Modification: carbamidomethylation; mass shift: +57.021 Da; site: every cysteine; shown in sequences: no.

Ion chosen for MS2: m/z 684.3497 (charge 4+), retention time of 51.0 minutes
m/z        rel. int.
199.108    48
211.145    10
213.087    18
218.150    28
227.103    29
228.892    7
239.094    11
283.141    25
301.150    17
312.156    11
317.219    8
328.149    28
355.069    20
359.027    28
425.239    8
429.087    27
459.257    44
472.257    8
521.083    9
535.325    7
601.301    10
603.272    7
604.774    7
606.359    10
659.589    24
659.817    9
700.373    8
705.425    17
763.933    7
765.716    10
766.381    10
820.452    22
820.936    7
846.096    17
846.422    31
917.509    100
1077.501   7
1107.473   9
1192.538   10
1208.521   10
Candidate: TPELSYDRDMPIVDGKPDVAAFVAK
Chance of being right: 0.90
Modifications: none
Calculated mass: 2733.3684 Da
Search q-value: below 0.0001
Taxon: Caulobacter vibrioides
Observed mass: 2733.370 Da
Identified fragments:
199.108: b2
211.145: internal PI
213.087: internal PD
218.150: y2
227.103: internal PE
301.150: internal DGK
312.156: internal PDV
317.219: y3
328.149: b3
425.239: internal PIVD
459.257: y9++
535.325: y5
601.301: internal PDVAAF
604.774: b10++
606.359: y6
705.425: y7
763.933: y15++
820.452: y8
820.936: y16-NH3++
846.096: y23+++
917.509: y9
1077.501: b9
1208.521: b10

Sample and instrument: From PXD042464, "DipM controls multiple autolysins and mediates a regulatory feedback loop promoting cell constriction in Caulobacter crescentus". Sample origin: Caulobacter vibrioides. Sample details: strain: NA1000 derivative; material: cells; extract: anti-FLAG co-immunoprecipitation after formaldehyde crosslinking. Proteolysis: trypsin. The fragmentation method was HCD, and the measurements were made on Q Exactive Plus.